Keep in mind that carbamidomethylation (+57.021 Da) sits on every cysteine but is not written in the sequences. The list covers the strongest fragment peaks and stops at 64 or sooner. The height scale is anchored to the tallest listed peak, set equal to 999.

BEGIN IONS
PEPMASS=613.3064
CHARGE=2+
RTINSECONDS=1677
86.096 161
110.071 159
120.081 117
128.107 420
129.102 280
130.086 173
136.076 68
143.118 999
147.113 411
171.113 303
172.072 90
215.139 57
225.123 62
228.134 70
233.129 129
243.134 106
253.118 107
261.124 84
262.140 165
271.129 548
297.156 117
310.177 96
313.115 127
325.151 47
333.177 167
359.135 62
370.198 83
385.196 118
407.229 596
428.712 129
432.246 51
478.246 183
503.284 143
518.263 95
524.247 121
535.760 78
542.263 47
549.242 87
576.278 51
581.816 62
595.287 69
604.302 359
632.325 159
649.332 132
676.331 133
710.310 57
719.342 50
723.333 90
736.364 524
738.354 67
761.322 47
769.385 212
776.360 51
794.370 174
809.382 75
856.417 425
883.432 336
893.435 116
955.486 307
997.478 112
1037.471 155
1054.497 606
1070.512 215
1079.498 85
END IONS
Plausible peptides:
1. [Acetyl]-IDVSHEAVADK, 80%
Observed mass: 1224.598 Da
Peak labels: 86.10 imm. L/I; 110.07 imm. H; 128.11 a1; 129.10 y1-H2O; 130.09 y1-NH3; 143.12 int AV-CO; 147.11 y1; 171.11 int AV; 243.13 a2; 253.12 b2-H2O; 262.14 y2; 271.13 b2; 333.18 y3; 370.20 b3; 385.20 y7²⁺; 428.71 y8²⁺; 432.25 y4; 478.25 y9²⁺; 503.28 y5; 535.76 y10²⁺; 576.28 b5-H2O; 604.30 parent-H2O²⁺; 632.33 y6; 723.33 b6; 769.39 y7; 776.36 b7-H2O; 794.37 b7; 856.42 y8; 893.44 b8; 955.49 y9; 1070.51 y10; 1079.50 b10

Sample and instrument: The sample is from Prevotella intermedia ATCC 25611 = DSM 20706. Experimental condition: strain: ATCC 25611. Peptides were produced with trypsin as the protease. Data acquired on Orbitrap Fusion Lumos.